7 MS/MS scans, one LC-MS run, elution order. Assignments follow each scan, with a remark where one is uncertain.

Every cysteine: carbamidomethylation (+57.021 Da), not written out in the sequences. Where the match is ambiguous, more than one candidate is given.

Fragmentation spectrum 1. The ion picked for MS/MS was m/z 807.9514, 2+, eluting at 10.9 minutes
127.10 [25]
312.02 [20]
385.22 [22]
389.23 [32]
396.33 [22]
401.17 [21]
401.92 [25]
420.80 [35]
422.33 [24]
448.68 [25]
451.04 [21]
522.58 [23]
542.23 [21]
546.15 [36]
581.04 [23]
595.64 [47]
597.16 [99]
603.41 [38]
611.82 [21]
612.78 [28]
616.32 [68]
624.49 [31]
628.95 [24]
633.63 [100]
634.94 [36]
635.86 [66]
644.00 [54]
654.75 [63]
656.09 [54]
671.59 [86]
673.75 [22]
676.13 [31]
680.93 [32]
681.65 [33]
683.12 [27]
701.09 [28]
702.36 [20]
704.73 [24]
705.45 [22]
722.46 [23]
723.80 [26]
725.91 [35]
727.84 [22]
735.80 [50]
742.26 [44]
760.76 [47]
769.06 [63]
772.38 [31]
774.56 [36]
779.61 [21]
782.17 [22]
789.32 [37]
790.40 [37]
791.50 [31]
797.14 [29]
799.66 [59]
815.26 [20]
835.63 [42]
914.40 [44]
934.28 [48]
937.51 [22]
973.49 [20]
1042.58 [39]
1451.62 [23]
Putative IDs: no confident match
Neutral mass: 1613.888 Da

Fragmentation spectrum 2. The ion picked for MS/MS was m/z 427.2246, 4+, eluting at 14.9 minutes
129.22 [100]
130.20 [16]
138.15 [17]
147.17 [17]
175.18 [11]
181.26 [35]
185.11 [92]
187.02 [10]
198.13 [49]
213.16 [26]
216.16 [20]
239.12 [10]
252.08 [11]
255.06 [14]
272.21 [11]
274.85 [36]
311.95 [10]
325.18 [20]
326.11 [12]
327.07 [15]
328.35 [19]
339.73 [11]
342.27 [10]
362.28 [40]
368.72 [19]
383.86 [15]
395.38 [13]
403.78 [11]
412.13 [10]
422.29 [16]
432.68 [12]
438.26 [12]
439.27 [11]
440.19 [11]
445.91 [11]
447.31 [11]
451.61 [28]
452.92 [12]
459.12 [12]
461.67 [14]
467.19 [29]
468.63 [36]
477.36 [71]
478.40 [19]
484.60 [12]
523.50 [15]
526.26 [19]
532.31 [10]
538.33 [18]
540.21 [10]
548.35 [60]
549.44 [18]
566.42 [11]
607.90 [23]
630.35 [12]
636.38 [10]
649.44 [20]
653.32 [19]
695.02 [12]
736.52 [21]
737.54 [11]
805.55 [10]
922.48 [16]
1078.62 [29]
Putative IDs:
* SCQDKLAEILADSKK: high
Theoretical neutral mass: 1704.8716 Da; Matched intensity: 29%; Bonds covered: 6 of 14; From protein: Uncharacterized protein (TK0001_4775, A0A2N9AVT8); Location: 114-128; Species: Methylorubrum extorquens; Neutral mass: 1704.869 Da
Identified fragments:
129.22 → y1-H2O
477.36 → y4
548.35 → y5
362.28 → y3
274.85 → y5^2+
478.40 → y4 M+1
549.44 → y5 M+1
147.17 → y1
138.15 → y2^2+
523.50 → b9^2+

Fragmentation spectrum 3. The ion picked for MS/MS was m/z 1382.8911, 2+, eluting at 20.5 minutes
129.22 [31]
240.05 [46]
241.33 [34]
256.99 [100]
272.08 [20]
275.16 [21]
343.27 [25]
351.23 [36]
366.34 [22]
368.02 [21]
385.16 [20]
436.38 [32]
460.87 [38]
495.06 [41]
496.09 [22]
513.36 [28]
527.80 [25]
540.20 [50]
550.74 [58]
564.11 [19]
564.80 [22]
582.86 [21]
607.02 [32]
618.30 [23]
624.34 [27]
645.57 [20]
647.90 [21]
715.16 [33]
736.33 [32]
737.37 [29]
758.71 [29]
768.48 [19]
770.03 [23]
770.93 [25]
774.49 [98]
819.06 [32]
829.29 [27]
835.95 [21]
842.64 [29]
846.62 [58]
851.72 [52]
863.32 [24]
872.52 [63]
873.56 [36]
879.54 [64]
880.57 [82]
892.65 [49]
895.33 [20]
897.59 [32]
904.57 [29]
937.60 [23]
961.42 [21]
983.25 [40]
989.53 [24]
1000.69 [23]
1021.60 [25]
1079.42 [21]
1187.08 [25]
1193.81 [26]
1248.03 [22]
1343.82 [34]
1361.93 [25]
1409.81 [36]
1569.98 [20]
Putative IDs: none found
Neutral mass: 2763.768 Da

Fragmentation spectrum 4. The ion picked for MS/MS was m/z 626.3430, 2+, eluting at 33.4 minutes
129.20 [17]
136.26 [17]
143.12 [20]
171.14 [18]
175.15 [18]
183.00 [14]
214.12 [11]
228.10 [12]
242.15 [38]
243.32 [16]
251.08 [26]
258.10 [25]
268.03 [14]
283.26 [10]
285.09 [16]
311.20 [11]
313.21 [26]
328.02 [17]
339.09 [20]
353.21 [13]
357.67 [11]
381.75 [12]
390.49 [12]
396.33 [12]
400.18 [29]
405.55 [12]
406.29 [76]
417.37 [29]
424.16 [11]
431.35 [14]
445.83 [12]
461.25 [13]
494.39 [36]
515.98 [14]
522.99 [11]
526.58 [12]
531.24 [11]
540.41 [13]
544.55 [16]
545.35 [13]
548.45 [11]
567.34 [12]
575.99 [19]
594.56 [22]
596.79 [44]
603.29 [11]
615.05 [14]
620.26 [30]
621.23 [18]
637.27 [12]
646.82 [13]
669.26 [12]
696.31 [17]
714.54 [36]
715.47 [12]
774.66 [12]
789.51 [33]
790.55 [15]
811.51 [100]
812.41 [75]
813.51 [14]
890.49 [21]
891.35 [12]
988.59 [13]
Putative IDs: unknown
Neutral mass: 1250.671 Da

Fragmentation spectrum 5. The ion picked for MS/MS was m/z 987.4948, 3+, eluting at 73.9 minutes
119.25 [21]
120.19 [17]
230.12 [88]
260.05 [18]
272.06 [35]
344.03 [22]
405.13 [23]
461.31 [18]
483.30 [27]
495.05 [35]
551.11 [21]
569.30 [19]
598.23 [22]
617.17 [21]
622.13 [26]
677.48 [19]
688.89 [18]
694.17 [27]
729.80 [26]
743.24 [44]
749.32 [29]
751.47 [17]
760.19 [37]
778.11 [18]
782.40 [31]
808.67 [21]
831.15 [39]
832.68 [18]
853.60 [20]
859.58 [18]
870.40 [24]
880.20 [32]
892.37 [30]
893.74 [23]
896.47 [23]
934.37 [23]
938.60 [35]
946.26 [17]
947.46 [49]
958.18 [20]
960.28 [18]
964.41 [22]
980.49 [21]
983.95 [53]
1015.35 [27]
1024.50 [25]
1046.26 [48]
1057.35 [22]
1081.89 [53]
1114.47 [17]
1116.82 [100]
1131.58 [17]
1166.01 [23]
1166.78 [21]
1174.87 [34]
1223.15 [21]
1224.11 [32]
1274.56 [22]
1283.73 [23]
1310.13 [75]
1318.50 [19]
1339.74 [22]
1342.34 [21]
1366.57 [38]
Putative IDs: no reliable match
Neutral mass: 2959.463 Da

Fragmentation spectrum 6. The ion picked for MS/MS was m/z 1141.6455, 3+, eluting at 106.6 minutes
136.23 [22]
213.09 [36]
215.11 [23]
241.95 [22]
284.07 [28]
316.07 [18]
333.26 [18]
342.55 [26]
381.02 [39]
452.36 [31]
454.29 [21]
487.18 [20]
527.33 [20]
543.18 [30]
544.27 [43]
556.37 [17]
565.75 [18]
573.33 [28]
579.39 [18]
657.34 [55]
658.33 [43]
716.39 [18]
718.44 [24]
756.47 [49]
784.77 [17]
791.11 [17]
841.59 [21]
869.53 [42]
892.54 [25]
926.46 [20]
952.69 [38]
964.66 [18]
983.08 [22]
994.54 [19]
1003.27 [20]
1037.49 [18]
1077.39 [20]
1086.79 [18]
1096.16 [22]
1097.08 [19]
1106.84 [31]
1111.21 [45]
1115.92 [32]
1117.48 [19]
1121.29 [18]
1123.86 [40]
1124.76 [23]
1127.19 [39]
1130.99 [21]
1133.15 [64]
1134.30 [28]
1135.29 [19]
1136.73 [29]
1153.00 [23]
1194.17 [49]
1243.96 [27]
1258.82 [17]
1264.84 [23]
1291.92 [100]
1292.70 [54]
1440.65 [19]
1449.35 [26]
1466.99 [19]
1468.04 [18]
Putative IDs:
* LVALEESVPVPVPLDELGVPQPDPQKLVGFLK: low
Neutral mass: 3421.915 Da
Identified fragments:
1291.92 → y24^2+
1194.17 → y22^2+
213.09 → b2
284.07 → b3
1449.35 → y27^2+
1130.99 → b22-H2O^2+
1466.99 → y13
1468.04 → y13 M+1
1037.49 → b10
579.39 → y16^3+

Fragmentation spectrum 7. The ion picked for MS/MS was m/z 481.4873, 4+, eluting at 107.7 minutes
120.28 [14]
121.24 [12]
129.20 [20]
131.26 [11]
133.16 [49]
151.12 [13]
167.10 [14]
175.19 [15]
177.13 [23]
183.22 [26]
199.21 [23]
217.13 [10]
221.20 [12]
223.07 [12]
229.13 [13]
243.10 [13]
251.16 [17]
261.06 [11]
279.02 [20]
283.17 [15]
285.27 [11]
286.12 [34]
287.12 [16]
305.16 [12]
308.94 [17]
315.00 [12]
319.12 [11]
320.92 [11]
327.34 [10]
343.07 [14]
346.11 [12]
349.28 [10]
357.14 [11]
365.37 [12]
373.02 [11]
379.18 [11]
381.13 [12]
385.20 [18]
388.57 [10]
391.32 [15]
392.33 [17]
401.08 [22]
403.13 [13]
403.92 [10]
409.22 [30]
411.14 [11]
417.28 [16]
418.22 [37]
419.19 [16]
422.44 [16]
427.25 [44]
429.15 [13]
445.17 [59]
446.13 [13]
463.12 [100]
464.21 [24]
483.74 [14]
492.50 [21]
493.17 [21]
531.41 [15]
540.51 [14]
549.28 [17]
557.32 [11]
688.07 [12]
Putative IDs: none found
Neutral mass: 1921.920 Da

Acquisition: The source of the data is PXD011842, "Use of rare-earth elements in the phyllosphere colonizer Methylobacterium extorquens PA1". Sample organism: Methylorubrum extorquens PA1. The sample: strain: PA1; material: bacterial cells. Peptides were generated by digestion with trypsin. Tandem mass spectra were obtained on Orbitrap Fusion by means of HCD fragmentation. Expect fragment mass errors of up to 0.5 m/z.